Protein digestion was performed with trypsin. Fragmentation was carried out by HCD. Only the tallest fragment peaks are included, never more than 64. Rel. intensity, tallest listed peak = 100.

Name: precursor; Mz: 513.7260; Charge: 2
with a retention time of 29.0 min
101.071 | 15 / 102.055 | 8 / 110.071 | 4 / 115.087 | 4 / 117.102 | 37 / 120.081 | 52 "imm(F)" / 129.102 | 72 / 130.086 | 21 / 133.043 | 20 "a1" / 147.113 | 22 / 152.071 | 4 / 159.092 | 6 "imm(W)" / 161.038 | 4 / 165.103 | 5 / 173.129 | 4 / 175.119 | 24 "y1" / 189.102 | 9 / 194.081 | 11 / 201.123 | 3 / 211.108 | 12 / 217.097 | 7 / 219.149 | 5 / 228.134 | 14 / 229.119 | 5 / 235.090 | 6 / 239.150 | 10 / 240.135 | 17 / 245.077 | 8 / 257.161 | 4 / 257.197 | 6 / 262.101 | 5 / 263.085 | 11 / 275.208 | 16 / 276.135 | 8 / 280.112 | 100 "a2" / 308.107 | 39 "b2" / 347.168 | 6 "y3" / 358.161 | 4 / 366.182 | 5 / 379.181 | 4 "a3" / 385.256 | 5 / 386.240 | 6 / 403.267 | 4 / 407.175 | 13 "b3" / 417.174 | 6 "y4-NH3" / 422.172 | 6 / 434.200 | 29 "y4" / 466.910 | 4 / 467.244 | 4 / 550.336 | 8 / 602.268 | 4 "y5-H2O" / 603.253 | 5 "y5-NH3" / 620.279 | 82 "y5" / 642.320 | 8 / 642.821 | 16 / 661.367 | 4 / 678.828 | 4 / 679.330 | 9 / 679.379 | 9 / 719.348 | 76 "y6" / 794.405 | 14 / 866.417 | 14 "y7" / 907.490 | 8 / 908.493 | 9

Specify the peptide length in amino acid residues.
8 residues in total.

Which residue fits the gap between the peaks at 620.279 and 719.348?
They sit 99.069 apart, and that matches valine (V) (residue mass 99.068).

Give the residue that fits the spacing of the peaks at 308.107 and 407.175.
The peaks are 99.068 apart, matching valine (V) with residue mass 99.068.

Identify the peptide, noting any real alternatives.
C(cam)FVWSGDR 0.99

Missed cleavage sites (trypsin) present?
Missed cleavages: none.